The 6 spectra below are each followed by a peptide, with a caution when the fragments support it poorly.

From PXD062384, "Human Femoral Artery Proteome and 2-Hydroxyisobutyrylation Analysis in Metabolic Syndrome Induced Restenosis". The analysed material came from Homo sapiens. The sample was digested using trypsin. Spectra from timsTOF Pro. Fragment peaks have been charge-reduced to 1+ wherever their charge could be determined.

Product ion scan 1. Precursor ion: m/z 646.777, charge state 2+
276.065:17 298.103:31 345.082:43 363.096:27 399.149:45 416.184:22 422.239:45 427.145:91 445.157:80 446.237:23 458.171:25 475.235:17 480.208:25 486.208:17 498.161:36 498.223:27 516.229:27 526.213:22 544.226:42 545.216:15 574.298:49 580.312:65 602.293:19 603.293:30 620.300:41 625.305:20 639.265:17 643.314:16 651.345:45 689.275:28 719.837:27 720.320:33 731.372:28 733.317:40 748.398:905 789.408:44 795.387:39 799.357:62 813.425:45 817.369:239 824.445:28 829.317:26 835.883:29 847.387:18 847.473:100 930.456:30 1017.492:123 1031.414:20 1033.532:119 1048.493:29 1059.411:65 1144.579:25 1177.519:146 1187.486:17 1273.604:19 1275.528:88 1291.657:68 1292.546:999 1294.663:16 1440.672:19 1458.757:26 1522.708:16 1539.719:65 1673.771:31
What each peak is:
- y4+, 486.208
- y6+, 720.320
- y7+, 817.369
- y8+, 930.456
- y9+, 1017.492
- y10+, 1177.519
- b2+, 276.065
- b3+, 363.096
- b9+, 1059.411
- y7-H2O+, 799.357
- b3-H2O+, 345.082
- b4-H2O+, 458.171
- a9+, 1031.414
- p+, 1292.546
Possible identities:
1) DC[+57.0215]SLPYATESK + a sodium ion in place of a proton (+21.982 Da) (site open) - high
From protein: Fibulin-1 (FBLN1, P23142)
Residues: 49-59
Protein's organism: Homo sapiens

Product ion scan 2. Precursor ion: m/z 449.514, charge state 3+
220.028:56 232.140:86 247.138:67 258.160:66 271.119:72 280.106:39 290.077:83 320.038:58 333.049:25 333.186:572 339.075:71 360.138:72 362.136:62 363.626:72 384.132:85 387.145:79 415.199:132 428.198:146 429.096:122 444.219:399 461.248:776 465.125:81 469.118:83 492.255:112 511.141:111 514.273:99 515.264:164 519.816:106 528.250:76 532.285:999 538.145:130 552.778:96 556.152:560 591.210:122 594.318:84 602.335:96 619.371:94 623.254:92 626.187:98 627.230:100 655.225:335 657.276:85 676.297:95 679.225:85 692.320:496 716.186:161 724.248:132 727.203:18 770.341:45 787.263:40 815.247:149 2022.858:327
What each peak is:
- y2+, 232.140
- y3+, 333.186
- y4+, 461.248
- y5+, 532.285
- y6+, 692.320
- b4+, 556.152
- b5+, 655.225
- b6+, 815.247
- y4-NH3+, 444.219
- y5-H2O+, 514.273
- y5-NH3+, 515.264
- b4-H2O+, 538.145
- a5+, 627.230
- a6+, 787.263
Possible identities:
1) C[+119.0041]EGFVC[+57.0215]AQTGR - moderate

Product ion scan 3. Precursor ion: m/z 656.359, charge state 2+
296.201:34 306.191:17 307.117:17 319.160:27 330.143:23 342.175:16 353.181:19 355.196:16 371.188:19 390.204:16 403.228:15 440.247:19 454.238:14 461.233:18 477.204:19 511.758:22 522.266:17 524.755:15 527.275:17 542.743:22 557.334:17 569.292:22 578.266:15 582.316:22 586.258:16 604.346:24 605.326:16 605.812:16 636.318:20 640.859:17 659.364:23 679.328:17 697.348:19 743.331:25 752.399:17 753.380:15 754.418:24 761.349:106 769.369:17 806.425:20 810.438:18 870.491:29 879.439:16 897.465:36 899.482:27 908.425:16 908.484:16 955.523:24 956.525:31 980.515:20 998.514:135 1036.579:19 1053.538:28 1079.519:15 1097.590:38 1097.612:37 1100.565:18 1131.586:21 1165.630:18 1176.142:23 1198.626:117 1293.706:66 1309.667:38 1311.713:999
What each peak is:
- y5+, 569.292
- y6+, 697.348
- y7+, 810.438
- y8+, 897.465
- y9+, 998.514
- y10+, 1097.590
- y11+, 1198.626
- b11+, 1165.630
- y6-H2O+, 679.328
- y8-H2O+, 879.439
- y9-H2O+, 980.515
- b3-H2O+, 296.201
- p+, 1311.713
Possible identities:
1) LTVTSLQETGLK + a sodium ion in place of a proton (+21.982 Da) (site open) - high
From protein: Filamin-C (FLNC, Q14315)
Residues: 2411-2422
Protein's organism: Homo sapiens

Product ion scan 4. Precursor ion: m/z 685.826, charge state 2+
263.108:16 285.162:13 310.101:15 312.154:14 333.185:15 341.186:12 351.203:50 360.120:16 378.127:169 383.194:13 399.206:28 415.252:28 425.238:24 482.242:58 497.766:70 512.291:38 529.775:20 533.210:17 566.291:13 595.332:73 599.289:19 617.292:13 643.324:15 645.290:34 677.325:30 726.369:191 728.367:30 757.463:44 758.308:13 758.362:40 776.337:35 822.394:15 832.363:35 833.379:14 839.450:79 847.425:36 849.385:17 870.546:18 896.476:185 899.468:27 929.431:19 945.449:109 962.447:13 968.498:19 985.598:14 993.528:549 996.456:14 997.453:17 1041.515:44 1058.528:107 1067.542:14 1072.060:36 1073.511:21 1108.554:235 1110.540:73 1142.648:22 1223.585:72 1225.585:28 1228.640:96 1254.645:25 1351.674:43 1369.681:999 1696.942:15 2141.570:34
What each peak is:
- y3+, 351.203
- y4+, 482.242
- y5+, 595.332
- y6+, 726.369
- y7+, 839.450
- y8+, 896.476
- y9+, 993.528
- y10+, 1108.554
- y11+, 1223.585
- b3+, 378.127
- b6+, 645.290
- b7+, 776.337
- b3-H2O+, 360.120
- a6+, 617.292
- int(DPGL), 383.194
- int(PGLM), 399.206
- int(PGLML), 512.291
Possible identities:
1) FDDPGLMLMGFK - very high
Formula: C63H95N13O17S2
Monoisotopic mass: 1369.6410 Da
Cleavages seen: 9 of 11
From protein: X-ray repair cross-complementing protein 6 (XRCC6, P12956)
Residues: 340-351
Protein's organism: Homo sapiens

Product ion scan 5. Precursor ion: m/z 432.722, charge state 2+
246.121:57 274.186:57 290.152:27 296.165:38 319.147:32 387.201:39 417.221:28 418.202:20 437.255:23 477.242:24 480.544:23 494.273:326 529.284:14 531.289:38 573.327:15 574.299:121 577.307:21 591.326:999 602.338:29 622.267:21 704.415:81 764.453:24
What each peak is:
- y2+, 274.186
- y3+, 437.255
- y4+, 494.273
- y5+, 591.326
- y5++, 296.165
- y6+, 704.415
- y4-NH3+, 477.242
- y5-NH3+, 574.299
Possible identities:
1) C[+57.0215]LPGYVR - very high
Formula: C38H61N11O10S
Monoisotopic mass: 863.4324 Da
Cleavages seen: 5 of 6
From protein: C4b-binding protein alpha chain (C4BPA, P04003)
Residues: 81-87
Protein's organism: Homo sapiens
Specificity: one end was not made by the enzyme

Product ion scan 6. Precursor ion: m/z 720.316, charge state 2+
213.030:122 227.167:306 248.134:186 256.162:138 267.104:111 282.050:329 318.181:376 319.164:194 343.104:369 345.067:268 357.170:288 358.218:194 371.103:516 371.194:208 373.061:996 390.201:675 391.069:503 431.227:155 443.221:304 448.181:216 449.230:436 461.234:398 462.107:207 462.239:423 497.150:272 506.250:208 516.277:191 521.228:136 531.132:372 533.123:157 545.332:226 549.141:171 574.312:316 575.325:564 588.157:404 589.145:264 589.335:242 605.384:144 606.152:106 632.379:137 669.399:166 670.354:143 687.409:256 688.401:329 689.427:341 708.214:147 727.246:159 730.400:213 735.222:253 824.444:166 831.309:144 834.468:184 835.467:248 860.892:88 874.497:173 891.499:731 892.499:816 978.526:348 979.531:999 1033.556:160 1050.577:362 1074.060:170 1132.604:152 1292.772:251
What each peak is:
- y3+, 319.164
- y4+, 390.201
- y5+, 461.234
- y6+, 574.312
- y7+, 687.409
- y8+, 834.468
- y9+, 891.499
- y10+, 978.526
- b3+, 391.069
- b4+, 462.107
- b5+, 549.141
- y5-H2O+, 443.221
- y7-H2O+, 669.399
- y11-H2O++, 516.277
- b2-H2O+, 213.030
- b3-H2O+, 373.061
- b5-H2O+, 531.132
- b6-H2O+, 588.157
- b7-H2O+, 735.222
- int(GFL), 318.181
- int(LAAD), 371.194
- y9+ isotope, 892.499
Possible identities:
1) C[+39.9949]SC[+57.0215]ASGFLLAADGK - moderate